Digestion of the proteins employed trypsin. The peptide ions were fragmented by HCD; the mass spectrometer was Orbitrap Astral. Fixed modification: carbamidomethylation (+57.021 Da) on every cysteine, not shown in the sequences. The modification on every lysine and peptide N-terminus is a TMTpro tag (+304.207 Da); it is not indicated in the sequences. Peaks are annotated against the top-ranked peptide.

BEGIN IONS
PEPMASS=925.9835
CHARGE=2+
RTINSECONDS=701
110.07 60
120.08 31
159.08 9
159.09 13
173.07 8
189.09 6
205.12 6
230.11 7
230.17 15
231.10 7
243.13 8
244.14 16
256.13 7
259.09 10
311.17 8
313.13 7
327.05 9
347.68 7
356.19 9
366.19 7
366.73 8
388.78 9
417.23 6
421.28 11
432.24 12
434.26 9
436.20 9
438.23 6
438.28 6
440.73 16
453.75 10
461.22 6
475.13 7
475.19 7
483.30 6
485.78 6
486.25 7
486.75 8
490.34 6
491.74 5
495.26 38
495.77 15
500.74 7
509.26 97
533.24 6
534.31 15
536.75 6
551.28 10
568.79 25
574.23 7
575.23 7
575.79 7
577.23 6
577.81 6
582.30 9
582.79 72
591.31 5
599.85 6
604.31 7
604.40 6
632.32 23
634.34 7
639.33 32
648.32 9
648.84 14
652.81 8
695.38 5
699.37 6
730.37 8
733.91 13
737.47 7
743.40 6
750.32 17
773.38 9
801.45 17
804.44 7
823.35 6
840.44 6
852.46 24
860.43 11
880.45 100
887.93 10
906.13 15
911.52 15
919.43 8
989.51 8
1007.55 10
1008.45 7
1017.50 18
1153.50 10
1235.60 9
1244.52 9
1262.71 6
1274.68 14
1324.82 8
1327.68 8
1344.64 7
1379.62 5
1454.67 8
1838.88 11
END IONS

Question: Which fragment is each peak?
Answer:
461.22 → y4
434.26 → b1
695.38 → b3
880.45 → b5
1017.50 → b6
509.26 → b6^2
582.79 → b7^2
639.33 → b8^2
860.43 → b12^2
500.74 → b6-NH3^2
989.51 → a6
110.07 → immonium H
120.08 → immonium F

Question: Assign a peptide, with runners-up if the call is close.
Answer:
1) EFNGQHFILEEAI | 0.98